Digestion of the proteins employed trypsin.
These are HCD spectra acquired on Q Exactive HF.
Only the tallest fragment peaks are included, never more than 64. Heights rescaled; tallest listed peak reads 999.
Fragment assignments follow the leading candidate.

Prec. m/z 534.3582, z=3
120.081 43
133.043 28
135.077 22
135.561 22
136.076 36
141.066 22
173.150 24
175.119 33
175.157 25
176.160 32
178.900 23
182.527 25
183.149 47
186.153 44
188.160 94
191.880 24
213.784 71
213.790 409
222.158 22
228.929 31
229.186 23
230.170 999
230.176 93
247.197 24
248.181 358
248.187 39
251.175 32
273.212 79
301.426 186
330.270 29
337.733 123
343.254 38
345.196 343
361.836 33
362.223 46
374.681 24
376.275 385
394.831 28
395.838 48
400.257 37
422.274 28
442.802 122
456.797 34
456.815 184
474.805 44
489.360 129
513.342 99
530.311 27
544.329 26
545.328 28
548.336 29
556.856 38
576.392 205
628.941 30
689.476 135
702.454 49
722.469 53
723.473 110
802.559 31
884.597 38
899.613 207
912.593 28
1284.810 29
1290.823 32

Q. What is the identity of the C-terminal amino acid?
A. Lysine, symbol K.

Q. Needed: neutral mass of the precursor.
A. That works out to 1600.053 Da: (m/z − 1.00728) × 3.

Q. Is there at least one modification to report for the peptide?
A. Yes, as follows: a TMT 6/10/11-plex tag on the N-terminus, a TMT 6/10/11-plex tag on K2 and a TMT 6/10/11-plex tag on K8.

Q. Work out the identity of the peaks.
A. whole tag at 230.170, b1 at 345.196, y1 at 376.275, b3++ at 400.257, b4++ at 456.797, y2 at 489.360, b5++ at 513.342, b6++ at 556.856, y3 at 576.392, y7++ at 628.941, y4 at 689.476, b2 at 702.454, y5 at 802.559, a4 at 884.597, y6 at 899.613, b4 at 912.593

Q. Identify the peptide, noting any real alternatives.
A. (+229.16)-DK(+229.16)PLLSLK(+229.16)
Assignment confidence: very strong, 99%

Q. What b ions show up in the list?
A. b1, b2, b3, b4, b5 and b6.

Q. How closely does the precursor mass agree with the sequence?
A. The theoretical m/z is 534.3583, which gives an error of -0.3 ppm.

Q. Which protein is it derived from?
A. F-box/LRR-repeat protein 4 (Fbxl4, Q8BH70), residues 230 to 237.